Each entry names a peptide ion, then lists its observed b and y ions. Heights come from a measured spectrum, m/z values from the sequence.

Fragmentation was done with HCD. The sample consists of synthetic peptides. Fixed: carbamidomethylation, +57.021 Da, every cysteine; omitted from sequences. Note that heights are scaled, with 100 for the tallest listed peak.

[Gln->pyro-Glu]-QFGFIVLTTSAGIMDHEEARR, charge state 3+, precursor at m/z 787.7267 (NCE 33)
175.119 10 y1
259.108 6 b2
316.129 4 b3
399.204 14 y6^2
402.257 4 y3
463.198 56 b4
522.238 1 y8^2
531.300 4 y4
576.282 27 b5
578.780 1 y9^2
607.291 4 y10^2
642.809 5 y11^2
675.350 8 b6
686.325 8 y12^2
736.849 17 y13^2
787.373 49 y14^2
797.401 29 y6
843.915 100 y15^2
893.449 100 y16^2
949.991 37 y17^2
990.529 1 b9
1043.469 1 y8
1077.562 1 b10

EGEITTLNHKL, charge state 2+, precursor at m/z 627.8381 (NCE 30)
187.071 16 b2
260.197 16 y2
316.114 77 b3
397.256 18 y3
413.743 15 y7^2
429.198 7 b4
470.285 15 y8^2
511.299 25 y4
530.246 3 b5
534.806 8 y9^2
562.291 5 b10^2
563.317 18 y10^2
624.383 18 y5
725.430 45 y6
826.478 100 y7
939.562 25 y8
995.479 8 b9
1068.605 3 y9
1125.626 3 y10

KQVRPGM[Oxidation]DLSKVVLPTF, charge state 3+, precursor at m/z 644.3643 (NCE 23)
166.086 21 y1
267.134 5 y2
364.187 74 y3
464.737 5 b8^2
477.271 8 y4
512.330 1 b4
521.279 5 b9^2
564.795 1 b10^2
628.843 3 b11^2
633.344 5 y11^2
678.377 6 b12^2
727.911 18 b13^2
784.453 100 b14^2
788.432 1 y14^2
832.979 3 b15^2
837.966 8 y15^2
883.503 23 b16^2
890.535 1 y8
901.995 32 y16^2
928.467 1 b8
1003.619 1 y9

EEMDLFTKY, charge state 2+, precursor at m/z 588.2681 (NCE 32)
182.081 35 y1
259.092 49 b2
310.176 100 y2
390.133 1 b3
411.224 68 y3
459.225 8 y7^2
505.160 5 b4
558.292 81 y4
618.244 4 b5
671.376 38 y5
786.403 49 y6
917.444 35 y7
1046.486 4 y8

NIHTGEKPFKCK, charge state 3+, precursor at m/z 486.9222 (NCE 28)
147.113 4 y1
228.134 11 b2
307.143 7 y2
340.183 32 y5^2
365.193 11 b3
390.704 1 b7^2
404.231 10 y6^2
435.238 4 y3
439.230 1 b8^2
466.241 5 b4
497.263 8 y8^2
523.262 1 b5
547.787 32 y9^2
576.812 2 b10^2
582.307 6 y4
616.316 100 y10^2
652.305 11 b6
656.827 3 b11^2
672.858 4 y11^2
679.360 24 y5
780.400 5 b7
807.455 1 y6
993.519 3 y8
1094.566 2 y9

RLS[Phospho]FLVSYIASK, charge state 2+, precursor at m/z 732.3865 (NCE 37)
147.113 50 y1
234.145 100 y2
270.192 19 b2
305.182 75 y3
398.710 2 b6^2
418.266 19 y4
442.225 6 b7^2
581.329 7 y5
584.259 6 b4
668.361 14 y6
697.343 23 b5
796.412 29 b6
880.514 2 y8
883.444 14 b7
1027.582 4 y9
1046.507 15 b8
1159.591 8 b9
1230.628 4 b10

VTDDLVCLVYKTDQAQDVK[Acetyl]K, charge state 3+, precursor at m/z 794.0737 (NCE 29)
147.113 14 y1
201.123 55 b2
316.150 6 b3
317.218 44 y2
416.287 20 y3
431.177 29 b4
531.314 17 y4
544.261 33 b5
601.822 14 y10^2
643.330 8 b6
659.372 10 y5
683.354 25 y11^2
730.409 17 y6
732.888 23 y12^2
789.430 25 y13^2
803.360 1 b7
858.468 16 y7
861.424 6 b15^2
869.446 100 y14^2
916.444 7 b8
918.980 71 y15^2
973.495 17 y8
975.522 30 y16^2
1032.501 2 b18^2
1033.035 27 y17^2
1074.543 41 y9
1090.549 94 y18^2
1141.073 56 y19^2
1178.576 2 b10
1202.638 21 y10
1365.701 30 y11
1464.769 10 y12
1577.853 2 y13
1737.884 5 y14

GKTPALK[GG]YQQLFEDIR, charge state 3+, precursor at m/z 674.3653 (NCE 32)
175.119 15 y1
186.124 65 b2
228.134 10 b5^2
287.171 29 b3
288.203 100 y2
384.224 1 b4
403.230 11 y3
405.745 2 b7^2
455.261 5 b5
487.277 1 b8^2
532.273 19 y4
551.306 3 b9^2
568.345 7 b6
679.341 71 y5
727.375 7 y10^2
745.412 2 b12^2
783.917 3 y11^2
792.425 52 y6
810.483 8 b7
819.436 2 y12^2
867.962 31 y13^2
918.486 7 y14^2
920.484 37 y7
973.547 3 b8
1048.542 27 y8
1101.605 3 b9
1211.605 37 y9
1453.743 10 y10
1566.828 2 y11
1637.865 2 y12

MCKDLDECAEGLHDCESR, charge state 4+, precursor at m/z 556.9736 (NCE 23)
262.151 8 y2
292.078 8 b2
382.159 15 b6^2
402.159 4 y6^2
445.180 15 y11^3
446.681 15 b7^2
487.211 19 y8^2
488.194 8 y12^3
526.696 15 b8^2
551.733 31 y9^2
562.214 4 b9^2
587.251 73 y10^2
645.272 38 y16^3
648.284 4 b5
666.251 8 y5
667.267 50 y11^2
698.616 100 y17^3
731.788 19 y12^2
763.311 12 b6
789.301 8 y13^2
803.310 4 y6
892.354 8 b7

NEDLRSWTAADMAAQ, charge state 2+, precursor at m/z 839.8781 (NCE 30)
147.076 100 y1
218.114 71 y2
244.093 13 b2
289.151 12 y3
359.120 3 b3
420.191 4 y4
501.736 5 b8^2
535.218 2 y5
537.254 8 b9^2
572.773 7 b10^2
606.255 2 y6
628.305 9 b5
630.286 58 b11^2
695.806 7 b12^2
715.337 5 b6
731.325 5 b13^2
901.416 21 b7
1002.464 14 b8
1073.501 13 b9
1144.538 14 b10
1207.552 3 y11
1259.565 59 b11
1390.606 14 b12
1435.663 2 y13
1461.643 26 b13
1532.680 18 b14

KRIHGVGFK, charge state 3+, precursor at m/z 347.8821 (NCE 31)
147.113 100 y1
254.150 8 y5^2
268.177 81 b4^2
294.181 27 y2
296.688 38 b5^2
322.679 12 y6^2
346.222 27 b6^2
351.203 54 y3
374.732 46 b7^2
448.267 19 b8^2
450.271 19 y4
457.272 35 y8^2
507.293 35 y5
535.346 12 b4
592.368 19 b5
748.458 31 b7